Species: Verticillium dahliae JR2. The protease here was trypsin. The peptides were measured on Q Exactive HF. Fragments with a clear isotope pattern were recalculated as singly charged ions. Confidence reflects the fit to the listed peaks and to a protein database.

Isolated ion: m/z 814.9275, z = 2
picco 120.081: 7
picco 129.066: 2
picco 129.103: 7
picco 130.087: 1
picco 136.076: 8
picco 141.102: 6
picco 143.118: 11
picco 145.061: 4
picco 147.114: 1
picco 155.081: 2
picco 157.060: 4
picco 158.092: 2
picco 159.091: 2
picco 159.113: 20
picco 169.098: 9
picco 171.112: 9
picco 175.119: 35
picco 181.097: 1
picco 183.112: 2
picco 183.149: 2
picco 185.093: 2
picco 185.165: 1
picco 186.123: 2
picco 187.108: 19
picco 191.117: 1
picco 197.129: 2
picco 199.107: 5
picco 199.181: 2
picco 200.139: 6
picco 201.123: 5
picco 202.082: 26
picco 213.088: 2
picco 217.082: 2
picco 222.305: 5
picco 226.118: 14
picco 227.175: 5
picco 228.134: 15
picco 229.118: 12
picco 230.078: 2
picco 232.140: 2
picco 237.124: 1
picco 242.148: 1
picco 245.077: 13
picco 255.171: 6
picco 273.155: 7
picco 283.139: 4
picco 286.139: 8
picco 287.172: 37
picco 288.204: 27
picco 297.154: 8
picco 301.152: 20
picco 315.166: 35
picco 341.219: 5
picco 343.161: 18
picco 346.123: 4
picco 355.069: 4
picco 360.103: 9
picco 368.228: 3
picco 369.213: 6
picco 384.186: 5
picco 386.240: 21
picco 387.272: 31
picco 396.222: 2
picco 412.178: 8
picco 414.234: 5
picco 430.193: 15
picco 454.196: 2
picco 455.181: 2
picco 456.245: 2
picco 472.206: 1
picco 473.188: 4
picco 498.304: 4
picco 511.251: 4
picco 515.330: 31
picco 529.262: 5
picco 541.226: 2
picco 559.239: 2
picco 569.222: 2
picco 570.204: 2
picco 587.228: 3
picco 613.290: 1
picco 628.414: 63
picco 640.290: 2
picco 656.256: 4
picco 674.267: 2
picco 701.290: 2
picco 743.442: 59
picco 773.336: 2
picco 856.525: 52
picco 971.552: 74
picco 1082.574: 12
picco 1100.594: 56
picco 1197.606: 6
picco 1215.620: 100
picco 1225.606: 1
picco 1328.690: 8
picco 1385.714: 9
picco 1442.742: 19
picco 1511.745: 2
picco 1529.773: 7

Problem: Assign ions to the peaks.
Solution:
mz,ion
143.12,int GL-CO
145.06,int SG
158.09,y1-NH3
159.11,a2
169.10,b2-H2O
171.11,int GL
175.12,y1
187.11,b2
200.14,int QV-CO
201.12,int LD-CO
202.08,int SGG
217.08,int DE-CO
226.12,b3-H2O
228.13,int QV
229.12,int LD
242.15,int LQ
245.08,int DE
273.16,a4
283.14,b4-H2O
286.14,int GLD
288.20,y2
301.15,b4
315.17,int SGGL
341.22,int LQV
343.16,int GGLD
360.10,int DED
386.24,a5
387.27,y3
396.22,b5-H2O
414.23,b5
456.25,int DLQV
473.19,int LDED
498.30,y4-NH3
511.25,b6-H2O
515.33,y4
529.26,b6
628.41,y5
640.29,b7-H2O
743.44,y6
773.34,b8
856.53,y7
971.55,y8
1082.57,y9-H2O
1100.59,y9
1197.61,y10-H2O
1215.62,y10
1442.74,y13
1529.77,y14

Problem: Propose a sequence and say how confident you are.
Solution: VSGGLDEDLDLQVLR
Reliability: almost certain, 99%

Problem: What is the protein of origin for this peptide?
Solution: Septin-type G domain-containing protein (BJF96_g9826, A0AA45AHI8), residues 309 to 323 (other genes whose proteins hold it: 1).